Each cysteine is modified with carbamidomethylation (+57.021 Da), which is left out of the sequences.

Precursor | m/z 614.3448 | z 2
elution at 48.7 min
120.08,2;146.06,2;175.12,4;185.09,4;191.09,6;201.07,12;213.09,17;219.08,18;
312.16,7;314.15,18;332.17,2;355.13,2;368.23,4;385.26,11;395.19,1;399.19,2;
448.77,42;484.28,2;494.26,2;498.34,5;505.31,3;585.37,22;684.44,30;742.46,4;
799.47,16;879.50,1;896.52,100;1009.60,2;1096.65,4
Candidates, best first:
1) MSIPN[+0.9840]VSLPLR - confident, 99%
Modified residues: deamidation on N5 | Formula: C54H94N14O16S | Mass error: +4.7 ppm | From protein: Cathepsin O (CTSO, P43234) | Stretches of unproven order: P9-L10
Annotated peaks:
120.08,2 unknown;146.06,2 unknown;175.12,4 y(1);185.09,4 int(PN[+0.9840]-28);191.09,6 a(2);201.07,12 b(2)-18;213.09,17 int(PN[+0.9840]);219.08,18 b(2);
312.16,7 int(PN[+0.9840]V);314.15,18 b(3)-18;332.17,2 b(3);355.13,2 unknown;368.23,4 y(3)-17;385.26,11 y(3);395.19,1 unknown;399.19,2 int(PN[+0.9840]VS);
448.77,42 y(8)(2+);484.28,2 unknown;494.26,2 unknown;498.34,5 y(4);505.31,3 y(9)(2+);585.37,22 y(5);684.44,30 y(6);742.46,4 unknown;
799.47,16 y(7);879.50,1 y(8)-17;896.52,100 y(8);1009.60,2 y(9);1096.65,4 y(10)

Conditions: The sample under study is from Homo sapiens. Fragmentation technique: HCD.